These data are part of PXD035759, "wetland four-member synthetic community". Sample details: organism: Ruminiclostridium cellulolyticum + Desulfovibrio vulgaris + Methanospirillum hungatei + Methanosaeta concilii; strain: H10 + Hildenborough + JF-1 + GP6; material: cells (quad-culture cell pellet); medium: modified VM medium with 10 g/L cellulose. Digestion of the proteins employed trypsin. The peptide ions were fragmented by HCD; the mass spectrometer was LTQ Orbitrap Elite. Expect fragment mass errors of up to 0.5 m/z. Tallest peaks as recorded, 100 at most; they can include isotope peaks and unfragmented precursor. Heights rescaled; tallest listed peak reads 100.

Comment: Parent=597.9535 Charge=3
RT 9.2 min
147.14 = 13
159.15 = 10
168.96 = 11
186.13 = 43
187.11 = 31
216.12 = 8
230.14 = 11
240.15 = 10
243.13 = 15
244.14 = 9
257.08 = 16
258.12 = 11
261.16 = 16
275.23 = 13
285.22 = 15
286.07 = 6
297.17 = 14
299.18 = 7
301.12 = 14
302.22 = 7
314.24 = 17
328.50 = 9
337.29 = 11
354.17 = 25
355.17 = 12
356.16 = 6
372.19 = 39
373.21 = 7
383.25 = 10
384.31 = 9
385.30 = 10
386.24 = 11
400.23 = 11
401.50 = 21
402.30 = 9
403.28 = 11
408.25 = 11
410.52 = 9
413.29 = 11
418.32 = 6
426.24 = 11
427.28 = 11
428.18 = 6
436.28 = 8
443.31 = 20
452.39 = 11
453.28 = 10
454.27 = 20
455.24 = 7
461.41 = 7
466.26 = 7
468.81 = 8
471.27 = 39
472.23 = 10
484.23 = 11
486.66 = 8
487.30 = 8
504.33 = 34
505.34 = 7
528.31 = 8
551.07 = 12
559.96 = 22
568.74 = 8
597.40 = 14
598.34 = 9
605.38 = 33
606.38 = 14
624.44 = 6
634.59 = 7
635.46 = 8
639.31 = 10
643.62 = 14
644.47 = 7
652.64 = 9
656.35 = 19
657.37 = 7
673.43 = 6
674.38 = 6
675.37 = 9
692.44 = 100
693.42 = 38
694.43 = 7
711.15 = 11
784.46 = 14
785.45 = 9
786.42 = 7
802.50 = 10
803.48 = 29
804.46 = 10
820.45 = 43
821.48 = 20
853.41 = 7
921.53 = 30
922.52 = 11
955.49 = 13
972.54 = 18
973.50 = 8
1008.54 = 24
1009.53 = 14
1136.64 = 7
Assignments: 147.14 is y1, 275.23 is y2, 403.28 is y3, 504.33 is y4, 605.38 is y5, 692.44 is y6, 820.45 is y7, 921.53 is y8, 461.41 is y8++, 1008.54 is y9, 1136.64 is y10, 568.74 is y10++, 711.15 is y13++, 372.19 is b4, 471.27 is b5, 528.31 is b6, 656.35 is b7, 784.46 is b8, 436.28 is b9++, 972.54 is b10, 551.07 is b11++, 385.30 is y3-H2O, 386.24 is y3-NH3, 675.37 is y6-NH3, 802.50 is y7-H2O, 354.17 is b4-H2O, 454.27 is b5-NH3, 639.31 is b7-NH3, 853.41 is b9-H2O, 159.15 is a2, 216.12 is a3, 443.31 is a5, 803.48 is y15++ or y7-NH3, 373.21 is b4 isotope, 455.24 is b5-NH3 isotope, 472.23 is b5 isotope, 505.34 is y4 isotope, 606.38 is y5 isotope, 657.37 is b7 isotope, 693.42 is y6 isotope, 821.48 is y7 isotope, 922.52 is y8 isotope, 973.50 is b10 isotope, 1009.53 is y9 isotope
Best hit: ADGQVGQQSTQSTTQQK 99%
Mods: none
Matched intensity: 56%
Cleavages seen: 13 of 16
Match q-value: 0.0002
Taxon: Ruminiclostridium cellulolyticum
Measured neutral mass: 1790.839 Da